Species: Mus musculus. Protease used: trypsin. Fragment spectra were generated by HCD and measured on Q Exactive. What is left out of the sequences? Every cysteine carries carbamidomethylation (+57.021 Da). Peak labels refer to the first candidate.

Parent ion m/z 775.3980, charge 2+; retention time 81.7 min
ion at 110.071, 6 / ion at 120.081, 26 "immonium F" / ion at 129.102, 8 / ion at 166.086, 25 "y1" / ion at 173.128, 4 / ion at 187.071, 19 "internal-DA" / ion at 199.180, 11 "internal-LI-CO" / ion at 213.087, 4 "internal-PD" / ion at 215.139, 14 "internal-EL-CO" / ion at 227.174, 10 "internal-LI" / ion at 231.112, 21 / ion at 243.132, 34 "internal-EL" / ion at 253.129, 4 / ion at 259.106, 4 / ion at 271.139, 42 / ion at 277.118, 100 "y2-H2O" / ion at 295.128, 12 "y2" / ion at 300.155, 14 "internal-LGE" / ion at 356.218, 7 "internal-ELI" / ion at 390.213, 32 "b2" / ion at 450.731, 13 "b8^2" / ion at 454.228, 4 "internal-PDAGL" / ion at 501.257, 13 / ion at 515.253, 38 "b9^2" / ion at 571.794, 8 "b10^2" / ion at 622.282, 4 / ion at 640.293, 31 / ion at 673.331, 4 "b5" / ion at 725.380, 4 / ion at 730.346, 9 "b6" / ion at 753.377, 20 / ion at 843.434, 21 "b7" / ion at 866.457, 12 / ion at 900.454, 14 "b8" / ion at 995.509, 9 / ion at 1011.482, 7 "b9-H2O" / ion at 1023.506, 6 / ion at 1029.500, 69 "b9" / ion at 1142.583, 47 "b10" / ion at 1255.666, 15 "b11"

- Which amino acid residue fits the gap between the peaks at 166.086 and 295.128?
  The separation is 129.042, consistent with glutamate (E) at residue mass 129.043.

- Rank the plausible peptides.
  1) FK(gg)PDAGLGELIEF	0.99